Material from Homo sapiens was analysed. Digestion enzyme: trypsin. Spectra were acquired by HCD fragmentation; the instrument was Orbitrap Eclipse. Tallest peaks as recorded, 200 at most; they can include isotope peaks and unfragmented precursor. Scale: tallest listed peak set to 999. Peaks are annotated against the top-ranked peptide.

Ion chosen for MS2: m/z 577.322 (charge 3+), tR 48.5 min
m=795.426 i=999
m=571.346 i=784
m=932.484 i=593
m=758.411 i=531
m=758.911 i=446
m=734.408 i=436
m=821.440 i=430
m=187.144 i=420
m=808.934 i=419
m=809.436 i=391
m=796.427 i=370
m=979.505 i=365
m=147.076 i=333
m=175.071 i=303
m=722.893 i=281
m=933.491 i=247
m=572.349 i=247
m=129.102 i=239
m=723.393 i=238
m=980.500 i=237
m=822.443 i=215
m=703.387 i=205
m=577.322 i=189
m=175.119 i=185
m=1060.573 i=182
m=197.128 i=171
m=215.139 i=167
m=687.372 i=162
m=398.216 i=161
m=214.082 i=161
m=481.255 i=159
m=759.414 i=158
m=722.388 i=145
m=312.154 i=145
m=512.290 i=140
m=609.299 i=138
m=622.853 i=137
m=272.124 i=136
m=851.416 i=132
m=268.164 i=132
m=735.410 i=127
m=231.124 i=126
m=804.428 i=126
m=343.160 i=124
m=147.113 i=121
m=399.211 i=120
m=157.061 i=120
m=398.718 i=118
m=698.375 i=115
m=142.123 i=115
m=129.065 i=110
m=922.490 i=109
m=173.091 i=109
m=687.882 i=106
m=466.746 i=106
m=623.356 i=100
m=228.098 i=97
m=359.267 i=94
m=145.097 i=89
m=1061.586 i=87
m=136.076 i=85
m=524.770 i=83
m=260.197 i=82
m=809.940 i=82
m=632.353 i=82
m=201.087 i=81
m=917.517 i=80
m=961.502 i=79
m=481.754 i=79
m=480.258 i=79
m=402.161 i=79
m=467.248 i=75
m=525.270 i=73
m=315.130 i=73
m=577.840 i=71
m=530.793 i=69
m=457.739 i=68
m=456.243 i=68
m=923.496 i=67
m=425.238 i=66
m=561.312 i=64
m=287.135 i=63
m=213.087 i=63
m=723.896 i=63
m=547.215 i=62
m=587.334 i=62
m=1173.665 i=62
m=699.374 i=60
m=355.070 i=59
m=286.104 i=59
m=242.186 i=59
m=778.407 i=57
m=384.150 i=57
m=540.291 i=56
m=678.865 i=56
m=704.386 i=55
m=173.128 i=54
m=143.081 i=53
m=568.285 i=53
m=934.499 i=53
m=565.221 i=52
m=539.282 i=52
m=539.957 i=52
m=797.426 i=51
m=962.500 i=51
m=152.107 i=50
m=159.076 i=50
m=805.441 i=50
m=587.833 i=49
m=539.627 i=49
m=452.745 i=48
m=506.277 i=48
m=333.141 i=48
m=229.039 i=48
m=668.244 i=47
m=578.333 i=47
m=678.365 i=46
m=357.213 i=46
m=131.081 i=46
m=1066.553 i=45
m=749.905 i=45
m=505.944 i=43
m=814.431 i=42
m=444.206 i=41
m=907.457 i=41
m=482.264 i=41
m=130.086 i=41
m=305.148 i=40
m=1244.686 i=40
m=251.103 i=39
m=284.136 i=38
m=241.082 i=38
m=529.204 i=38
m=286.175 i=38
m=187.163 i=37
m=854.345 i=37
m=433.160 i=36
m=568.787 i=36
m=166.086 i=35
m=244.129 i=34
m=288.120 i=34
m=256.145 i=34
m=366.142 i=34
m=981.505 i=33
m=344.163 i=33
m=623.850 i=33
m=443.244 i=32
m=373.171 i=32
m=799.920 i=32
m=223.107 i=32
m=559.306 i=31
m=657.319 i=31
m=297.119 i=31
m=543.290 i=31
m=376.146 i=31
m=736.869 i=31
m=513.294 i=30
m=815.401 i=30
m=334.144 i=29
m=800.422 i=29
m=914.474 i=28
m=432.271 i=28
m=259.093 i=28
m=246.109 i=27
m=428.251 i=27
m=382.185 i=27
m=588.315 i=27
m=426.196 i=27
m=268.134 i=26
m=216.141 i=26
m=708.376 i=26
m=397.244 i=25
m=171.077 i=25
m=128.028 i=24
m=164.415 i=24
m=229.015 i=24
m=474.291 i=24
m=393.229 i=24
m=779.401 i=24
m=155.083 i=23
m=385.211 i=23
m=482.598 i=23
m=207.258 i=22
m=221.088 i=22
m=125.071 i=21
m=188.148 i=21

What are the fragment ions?
175.12 y1, 399.21 y3, 512.29 y4, 698.38 y5, 795.43 y6, 398.22 y6++, 932.48 y7, 466.75 y7++, 1060.57 y8, 530.79 y8++, 1173.67 y9, 587.33 y9++, 622.85 y10++, 687.37 y11++, 722.89 y12++, 482.26 y12+++, 758.41 y13++, 505.94 y13+++, 808.93 y14++, 539.63 y14+++, 215.14 b2, 286.18 b3, 357.21 b4, 382.19 y3-NH3, 914.47 y7-H2O, 457.74 y7-H2O++, 678.37 y11-H2O++, 678.87 y11-NH3++, 749.91 y13-NH3++, 197.13 b2-H2O, 268.16 b3-H2O, 539.28 b6-H2O, 917.52 b9-H2O, 187.14 a2, 577.32 p+++, 143.08 internal AA, 145.10 internal TA-CO, 155.08 internal TA-H2O, 173.09 internal TA, 201.09 internal AE, 242.19 internal LK, 244.13 internal TAA, 272.12 internal AAE, 343.16 internal AAEA, 373.17 internal TAAE, 385.21 internal AEAL, 188.15 a2 iso1, 216.14 b2 iso1, 344.16 internal AAEA iso1, 398.72 y6++ iso1, 467.25 y7++ iso1, 482.60 y12+++ iso1, 506.28 y13+++ iso1, 513.29 y4 iso1, 539.96 y14+++ iso1, 540.29 y14+++ iso2, 587.83 y9++ iso1, 623.36 y10++ iso1, 699.37 y5 iso1, 723.39 y12++ iso1, 723.90 y12++ iso2, 758.91 y13++ iso1, 759.41 y13++ iso2, 796.43 y6 iso1, 797.43 y6 iso2, 809.44 y14++ iso1, 809.94 y14++ iso2, 933.49 y7 iso1, 934.50 y7 iso2

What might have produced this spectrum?
ITAAEALKHPWISHR, 0.99
Further peaks fit a co-eluting peptide: SSGTSYPDVLK (2+), giving 147.11 y1, 175.07 b2, 260.20 y2, 333.14 b4, 359.27 y3, 474.29 y4, 571.35 y5, 734.41 y6, 821.44 y7, 922.49 y8, 979.51 y9